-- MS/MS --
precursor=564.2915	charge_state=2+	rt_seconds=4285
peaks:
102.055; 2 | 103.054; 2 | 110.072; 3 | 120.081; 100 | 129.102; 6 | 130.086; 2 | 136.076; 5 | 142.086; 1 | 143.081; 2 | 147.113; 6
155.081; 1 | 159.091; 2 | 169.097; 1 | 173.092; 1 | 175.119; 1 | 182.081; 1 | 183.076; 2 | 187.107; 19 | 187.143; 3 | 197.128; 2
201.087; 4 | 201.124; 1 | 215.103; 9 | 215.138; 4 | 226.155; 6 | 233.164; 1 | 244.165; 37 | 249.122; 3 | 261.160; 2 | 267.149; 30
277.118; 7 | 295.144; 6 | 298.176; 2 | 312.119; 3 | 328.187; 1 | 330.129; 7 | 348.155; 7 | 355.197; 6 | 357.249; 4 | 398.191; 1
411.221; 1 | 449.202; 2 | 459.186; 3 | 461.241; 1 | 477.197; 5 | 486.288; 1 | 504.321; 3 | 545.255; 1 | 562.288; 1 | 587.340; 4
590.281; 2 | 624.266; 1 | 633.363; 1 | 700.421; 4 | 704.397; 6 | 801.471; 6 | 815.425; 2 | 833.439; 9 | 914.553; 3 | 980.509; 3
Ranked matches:
1. FFEAEFLPK (prob. 0.99)
Modified residues: none | Chemical formula: C57H78N10O14 | Error: -1.3 ppm | Share of listed intensity explained: 73% | Bond coverage: 8 of 8 | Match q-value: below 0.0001 | Protein: Peptidyl-prolyl cis-trans isomerase (Ppil4, Q9XYZ6) | Position in protein: 77-85 | Protein's organism: Drosophila melanogaster
Explained peaks: 147.113 -> y1 | 244.165 -> y2 | 357.249 -> y3 | 504.321 -> y4 | 633.363 -> y5 | 704.397 -> y6 | 833.439 -> y7 | 980.509 -> y8 | 295.144 -> b2 | 624.266 -> b5 | 129.102 -> y1-H2O | 130.086 -> y1-NH3 | 226.155 -> y2-H2O | 815.425 -> y7-H2O | 267.149 -> a2 | 173.092 -> internal EA-CO | 183.076 -> internal EA-H2O | 201.087 -> internal EA | 233.164 -> internal FL-CO | 249.122 -> internal FE-CO | 261.160 -> internal FL | 277.118 -> internal FE | 312.119 -> internal EAE-H2O | 330.129 -> internal EAE | 348.155 -> internal FEA | 461.241 -> internal AEFL | 477.197 -> internal FEAE | 102.055 -> imm E | 120.081 -> imm F

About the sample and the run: The specimen is from Drosophila melanogaster. Peptides were produced with trypsin as the protease. The measurements used Q Exactive as the mass spectrometer and HCD for fragmentation.